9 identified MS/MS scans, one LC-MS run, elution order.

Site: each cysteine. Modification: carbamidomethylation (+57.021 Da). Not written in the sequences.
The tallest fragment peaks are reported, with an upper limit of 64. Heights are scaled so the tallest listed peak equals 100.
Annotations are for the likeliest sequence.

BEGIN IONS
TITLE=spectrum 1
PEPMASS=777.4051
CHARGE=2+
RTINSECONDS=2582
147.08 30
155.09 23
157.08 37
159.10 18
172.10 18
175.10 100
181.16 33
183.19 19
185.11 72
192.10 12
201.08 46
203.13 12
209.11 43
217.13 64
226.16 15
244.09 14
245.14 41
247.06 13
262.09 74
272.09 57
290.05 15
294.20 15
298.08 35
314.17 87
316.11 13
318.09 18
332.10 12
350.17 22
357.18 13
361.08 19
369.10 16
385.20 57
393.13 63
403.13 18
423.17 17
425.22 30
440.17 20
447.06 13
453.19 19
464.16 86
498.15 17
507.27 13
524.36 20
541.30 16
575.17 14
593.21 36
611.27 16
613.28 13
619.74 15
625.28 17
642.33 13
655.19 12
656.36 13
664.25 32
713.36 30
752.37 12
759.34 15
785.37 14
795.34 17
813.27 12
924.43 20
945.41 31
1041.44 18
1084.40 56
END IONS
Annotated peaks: 175.10 = y1, 541.30 = y4, 642.33 = y5, 619.74 = y10++, 245.14 = b2, 316.11 = b3, 453.19 = b4, 613.28 = b5, 813.27 = b7, 157.08 = y1-H2O, 524.36 = y4-NH3, 625.28 = y5-NH3, 924.43 = y8-NH3, 298.08 = b3-H2O, 795.34 = b7-H2O, 217.13 = a2
Sequence: MLAHCEAVTPIRR
Posterior probability: 99%
Other candidates: none
Modifications: only the fixed ones
Precursor error: -0.6 ppm
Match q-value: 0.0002
Measured neutral mass: 1552.796 Da

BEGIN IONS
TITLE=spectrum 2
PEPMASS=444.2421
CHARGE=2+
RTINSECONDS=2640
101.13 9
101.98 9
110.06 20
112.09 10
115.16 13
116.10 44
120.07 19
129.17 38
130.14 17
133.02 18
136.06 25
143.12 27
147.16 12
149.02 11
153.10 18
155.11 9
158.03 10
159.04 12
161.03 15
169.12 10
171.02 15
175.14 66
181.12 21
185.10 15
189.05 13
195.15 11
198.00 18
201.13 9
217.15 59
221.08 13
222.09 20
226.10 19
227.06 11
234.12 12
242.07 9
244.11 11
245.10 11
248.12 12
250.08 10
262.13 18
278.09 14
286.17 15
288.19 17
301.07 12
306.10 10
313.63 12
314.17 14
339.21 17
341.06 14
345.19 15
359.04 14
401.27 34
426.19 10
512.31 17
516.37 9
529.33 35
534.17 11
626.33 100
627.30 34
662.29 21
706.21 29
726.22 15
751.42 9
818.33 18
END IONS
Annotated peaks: 175.14 = y1, 288.19 = y2, 401.27 = y3, 529.33 = y4, 626.33 = y5, 262.13 = b2, 359.04 = b3, 158.03 = y1-NH3, 512.31 = y4-NH3, 244.11 = b2-H2O, 341.06 = b3-H2O, 120.07 = a1, 234.12 = a2, 627.30 = y5 13C
Sequence: M(ox)NPQLLR
Posterior probability: 98%
Other candidates: none
Modifications: oxidation on M1
Precursor error: +0.2 ppm
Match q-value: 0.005
Measured neutral mass: 886.470 Da

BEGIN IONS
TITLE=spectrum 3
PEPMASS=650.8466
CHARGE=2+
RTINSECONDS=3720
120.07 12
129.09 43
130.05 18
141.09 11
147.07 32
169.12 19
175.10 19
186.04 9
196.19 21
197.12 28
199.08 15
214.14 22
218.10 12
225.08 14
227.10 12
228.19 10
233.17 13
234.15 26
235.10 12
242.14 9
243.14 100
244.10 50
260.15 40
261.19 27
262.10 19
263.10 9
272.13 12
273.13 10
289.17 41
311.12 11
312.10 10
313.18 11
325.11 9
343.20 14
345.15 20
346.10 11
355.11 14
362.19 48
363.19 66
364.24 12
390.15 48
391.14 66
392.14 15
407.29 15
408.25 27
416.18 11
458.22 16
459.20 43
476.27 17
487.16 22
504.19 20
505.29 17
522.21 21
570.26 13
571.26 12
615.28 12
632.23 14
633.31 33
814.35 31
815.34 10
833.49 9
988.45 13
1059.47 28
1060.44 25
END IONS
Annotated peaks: 175.10 = y1, 289.17 = y2, 814.35 = y7, 988.45 = y9, 1059.47 = y10, 242.14 = b2, 313.18 = b3, 487.16 = b5, 272.13 = y2-NH3, 225.08 = b2-NH3, 214.14 = a2, 459.20 = a5, 815.34 = y7 13C
Sequence: QLASSPSIIDNR
Posterior probability: 90%
Other candidates: none
Modifications: none
Precursor error: +0.3 ppm
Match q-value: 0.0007
Measured neutral mass: 1299.679 Da

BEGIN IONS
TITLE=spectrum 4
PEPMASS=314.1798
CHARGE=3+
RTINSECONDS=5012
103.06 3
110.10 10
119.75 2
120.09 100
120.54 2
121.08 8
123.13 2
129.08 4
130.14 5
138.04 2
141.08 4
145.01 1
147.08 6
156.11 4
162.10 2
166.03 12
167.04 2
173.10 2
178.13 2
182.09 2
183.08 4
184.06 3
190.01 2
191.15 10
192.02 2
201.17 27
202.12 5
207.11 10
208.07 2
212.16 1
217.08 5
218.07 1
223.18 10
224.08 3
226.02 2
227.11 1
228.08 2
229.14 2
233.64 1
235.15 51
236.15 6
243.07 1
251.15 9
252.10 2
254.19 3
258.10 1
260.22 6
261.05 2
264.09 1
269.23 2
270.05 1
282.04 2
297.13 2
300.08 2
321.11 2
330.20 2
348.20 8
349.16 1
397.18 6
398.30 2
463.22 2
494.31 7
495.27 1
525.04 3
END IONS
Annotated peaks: 147.08 = y1, 260.22 = y2, 397.18 = y3, 494.31 = y4, 201.17 = b2-H2O, 191.15 = a2, 110.10 = imm. H, 120.09 = imm. F, 398.30 = y3 13C, 495.27 = y4 13C
Sequence: AFDLPHIK
Posterior probability: 85%
Other candidates: none
Modifications: none
Precursor error: -0.2 ppm
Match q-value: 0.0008
Measured neutral mass: 939.518 Da

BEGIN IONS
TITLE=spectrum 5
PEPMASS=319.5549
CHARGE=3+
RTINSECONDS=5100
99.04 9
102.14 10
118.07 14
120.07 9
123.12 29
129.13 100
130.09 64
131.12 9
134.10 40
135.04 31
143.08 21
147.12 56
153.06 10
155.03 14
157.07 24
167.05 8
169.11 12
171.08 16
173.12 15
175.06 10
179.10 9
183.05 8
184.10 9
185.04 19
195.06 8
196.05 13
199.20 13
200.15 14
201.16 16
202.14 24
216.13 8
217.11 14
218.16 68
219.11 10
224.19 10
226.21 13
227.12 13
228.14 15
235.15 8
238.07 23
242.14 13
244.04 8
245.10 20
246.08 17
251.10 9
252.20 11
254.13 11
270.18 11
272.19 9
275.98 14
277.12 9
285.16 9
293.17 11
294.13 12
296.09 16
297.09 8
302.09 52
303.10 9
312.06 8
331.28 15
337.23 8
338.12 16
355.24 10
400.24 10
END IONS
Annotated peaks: 147.12 = y1, 218.16 = y2, 331.28 = y3, 302.09 = y6++, 242.14 = b2, 355.24 = b3, 129.13 = y1-H2O, 337.23 = b3-H2O
Sequence: LKLASILAK
Posterior probability: 95%
Other candidates: none
Modifications: none
Precursor error: -0.1 ppm
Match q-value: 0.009
Measured neutral mass: 955.643 Da

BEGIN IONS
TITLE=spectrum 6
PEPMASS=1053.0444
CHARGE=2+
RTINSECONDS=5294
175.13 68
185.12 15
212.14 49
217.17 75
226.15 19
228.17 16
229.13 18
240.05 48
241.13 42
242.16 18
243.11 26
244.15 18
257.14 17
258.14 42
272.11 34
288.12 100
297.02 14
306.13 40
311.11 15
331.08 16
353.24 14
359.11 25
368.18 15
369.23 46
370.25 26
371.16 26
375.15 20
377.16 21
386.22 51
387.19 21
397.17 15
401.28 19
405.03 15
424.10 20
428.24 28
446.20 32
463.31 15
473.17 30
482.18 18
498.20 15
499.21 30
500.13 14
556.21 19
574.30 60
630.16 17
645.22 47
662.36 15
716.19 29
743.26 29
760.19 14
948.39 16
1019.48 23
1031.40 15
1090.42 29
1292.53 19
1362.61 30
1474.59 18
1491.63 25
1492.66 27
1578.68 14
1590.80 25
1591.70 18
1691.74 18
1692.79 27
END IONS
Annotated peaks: 175.13 = y1, 386.22 = y3, 499.21 = y4, 662.36 = y5, 1362.61 = y12, 1491.63 = y13, 1590.80 = y14, 258.14 = b2, 387.19 = b3, 743.26 = b6, 272.11 = y2-NH3, 368.18 = y3-H2O, 482.18 = y4-NH3, 240.05 = b2-H2O, 369.23 = b3-H2O, 498.20 = b4-NH3, 359.11 = a3, 1492.66 = y13 13C, 1591.70 = y14 13C
Sequence: TREKVEAAMAELNYIPNR
Posterior probability: 99%
Other candidates: none
Modifications: none
Precursor error: +0.3 ppm
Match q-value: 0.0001
Measured neutral mass: 2104.074 Da

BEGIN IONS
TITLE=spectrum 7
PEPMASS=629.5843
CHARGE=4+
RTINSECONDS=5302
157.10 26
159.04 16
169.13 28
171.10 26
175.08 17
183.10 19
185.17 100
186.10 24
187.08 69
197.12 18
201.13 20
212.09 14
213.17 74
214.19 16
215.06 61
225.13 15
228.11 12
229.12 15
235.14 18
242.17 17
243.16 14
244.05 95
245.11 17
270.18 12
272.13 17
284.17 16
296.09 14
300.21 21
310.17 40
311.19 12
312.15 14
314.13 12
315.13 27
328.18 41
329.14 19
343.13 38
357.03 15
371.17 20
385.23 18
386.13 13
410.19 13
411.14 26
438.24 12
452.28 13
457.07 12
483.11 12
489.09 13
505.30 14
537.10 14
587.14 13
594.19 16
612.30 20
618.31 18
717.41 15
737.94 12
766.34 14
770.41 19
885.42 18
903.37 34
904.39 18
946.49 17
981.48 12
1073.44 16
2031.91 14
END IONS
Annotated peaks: 310.17 = y2, 212.09 = y3++, 537.10 = y4, 766.34 = y7, 903.37 = y8, 452.28 = y8++, 737.94 = y13++, 244.05 = b3, 343.13 = b4, 385.23 = b8++, 438.24 = b5-H2O, 315.13 = a4, 885.42 = y8-H2O or a10, 904.39 = y8 13C
Sequence: GADVLVLTSGQTDNKIHGTANIYK
Posterior probability: 90%
Other candidates: none
Modifications: none
Precursor error: +0.1 ppm
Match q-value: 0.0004
Measured neutral mass: 2514.308 Da

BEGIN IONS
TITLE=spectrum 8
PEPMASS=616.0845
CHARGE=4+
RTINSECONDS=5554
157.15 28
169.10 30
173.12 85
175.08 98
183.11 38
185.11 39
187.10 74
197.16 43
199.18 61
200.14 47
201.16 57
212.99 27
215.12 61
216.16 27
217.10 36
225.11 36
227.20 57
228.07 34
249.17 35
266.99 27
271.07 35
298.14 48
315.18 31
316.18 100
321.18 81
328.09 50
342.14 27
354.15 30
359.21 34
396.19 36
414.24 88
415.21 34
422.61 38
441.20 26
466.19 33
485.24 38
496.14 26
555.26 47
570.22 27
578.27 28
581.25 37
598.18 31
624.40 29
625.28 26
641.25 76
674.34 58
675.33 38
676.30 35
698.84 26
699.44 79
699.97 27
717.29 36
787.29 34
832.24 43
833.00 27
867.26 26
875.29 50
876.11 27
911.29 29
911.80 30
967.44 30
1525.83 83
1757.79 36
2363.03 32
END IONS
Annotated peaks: 175.08 = y1, 414.24 = y4, 570.22 = y5, 698.84 = y13++, 1525.83 = y14, 832.24 = y15++, 555.26 = y15+++, 875.29 = y16++, 967.44 = y18++, 201.16 = b2, 316.18 = b3, 157.15 = y1-H2O, 396.19 = y4-H2O, 624.40 = y6-NH3, 867.26 = y16-NH3++, 183.11 = b2-H2O, 298.14 = b3-H2O, 581.25 = b11-H2O++, 173.12 = a2, 321.18 = y6++ or b6++, 578.27 = y16-H2O+++ or y16-NH3+++, 911.29 = y17++ or b17++
Sequence: VTDVLLASHENTAQIIDARPAAR
Posterior probability: 99%
Other candidates: none
Modifications: none
Precursor error: +0.2 ppm
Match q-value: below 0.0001
Measured neutral mass: 2460.309 Da

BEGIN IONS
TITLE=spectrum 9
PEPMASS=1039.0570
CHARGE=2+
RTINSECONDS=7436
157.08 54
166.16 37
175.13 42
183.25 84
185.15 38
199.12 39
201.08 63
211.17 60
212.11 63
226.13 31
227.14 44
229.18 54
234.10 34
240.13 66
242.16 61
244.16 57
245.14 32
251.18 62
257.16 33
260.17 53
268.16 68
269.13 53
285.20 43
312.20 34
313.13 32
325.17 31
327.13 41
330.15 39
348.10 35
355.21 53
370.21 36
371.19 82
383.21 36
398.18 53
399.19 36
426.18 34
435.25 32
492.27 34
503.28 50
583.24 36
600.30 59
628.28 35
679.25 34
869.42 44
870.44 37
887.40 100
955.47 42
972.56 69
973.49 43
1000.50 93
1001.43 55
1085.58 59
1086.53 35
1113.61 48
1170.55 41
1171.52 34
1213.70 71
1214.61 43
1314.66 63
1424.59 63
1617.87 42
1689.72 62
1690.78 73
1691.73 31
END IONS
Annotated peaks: 260.17 = y2, 503.28 = y4, 285.20 = b2, 628.28 = b5, 887.40 = b8, 1000.50 = b9, 1113.61 = b10, 1170.55 = b11, 1689.72 = b16, 242.16 = y2-H2O, 370.21 = y3-H2O, 268.16 = b2-NH3, 869.42 = b8-H2O, 257.16 = a2, 1001.43 = b9 13C, 1171.52 = b11 13C, 1690.78 = b16 13C
Sequence: RQPFVASTLLGATTMDQLK
Posterior probability: 99%
Other candidates: none
Modifications: none
Precursor error: -2.1 ppm
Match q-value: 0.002
Measured neutral mass: 2076.099 Da

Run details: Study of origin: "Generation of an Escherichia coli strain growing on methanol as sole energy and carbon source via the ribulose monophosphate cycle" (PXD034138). Organism(s): Escherichia coli. The study compares the proteome of an ancestral methanol-dependent Escherichia coli strain (BW25113 ΔfrmA ΔtpiA expressing mdh, hps and phi) grown on methanol plus pyruvate with that of an evolved synthetic methylotroph grown on methanol alone. Five biological replicate cultures per strain were harvested at mid-exponential phase and analysed by label-free proteomics. Recorded for this sample: material: cells. The peptides result from digestion with trypsin. Acquisition instrument: Orbitrap Fusion Lumos. MS2 resolution: low (0.5 m/z tolerance).